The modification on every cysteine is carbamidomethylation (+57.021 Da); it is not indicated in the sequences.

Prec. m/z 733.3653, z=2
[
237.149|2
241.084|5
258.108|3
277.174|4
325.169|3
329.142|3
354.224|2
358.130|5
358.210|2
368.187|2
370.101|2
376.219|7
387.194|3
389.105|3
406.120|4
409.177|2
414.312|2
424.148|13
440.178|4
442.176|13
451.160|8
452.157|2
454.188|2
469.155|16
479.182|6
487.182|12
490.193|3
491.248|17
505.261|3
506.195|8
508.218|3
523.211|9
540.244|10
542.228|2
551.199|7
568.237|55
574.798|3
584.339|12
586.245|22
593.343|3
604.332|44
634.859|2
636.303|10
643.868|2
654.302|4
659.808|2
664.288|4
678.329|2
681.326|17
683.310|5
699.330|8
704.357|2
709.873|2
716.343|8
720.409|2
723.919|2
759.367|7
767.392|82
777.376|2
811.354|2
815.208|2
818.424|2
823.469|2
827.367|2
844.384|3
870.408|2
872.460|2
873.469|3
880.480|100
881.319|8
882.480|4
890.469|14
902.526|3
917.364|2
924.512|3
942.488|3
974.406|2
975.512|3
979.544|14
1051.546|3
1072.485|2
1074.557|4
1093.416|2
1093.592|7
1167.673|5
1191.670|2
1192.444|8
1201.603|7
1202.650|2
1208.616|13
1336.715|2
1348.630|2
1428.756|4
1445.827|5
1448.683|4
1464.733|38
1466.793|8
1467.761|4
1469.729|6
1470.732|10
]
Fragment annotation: 241.084 b2-NH3, 258.108 b2, 358.210 y4-H2O, 376.219 y4, 487.182 b4, 491.248 y5, 568.237 b5-H2O, 586.245 b5, 604.332 y6, 681.326 b6-H2O, 699.330 b6, 767.392 y7, 844.384 b7-H2O, 880.480 y8, 979.544 y9, 1072.485 b9-H2O, 1093.592 y10, 1208.616 y11
Top hit: EQDNVLYIDGTAK
Probability correct: 0.99
Modified residues: none
Precursor error: +4.4 ppm
Cleavages seen: 8 of 12
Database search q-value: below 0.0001
From protein: Peptidoglycan-binding LysM (Fjoh_4527, A5FB92)
Organism: Flavobacterium johnsoniae
Observed mass: 1464.716 Da
Residues the ladder does not order: E1-Q2, G10-K13

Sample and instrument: Sample organism: Flavobacterium johnsoniae. Digestion of the proteins employed trypsin. Instrument used: timsTOF Pro.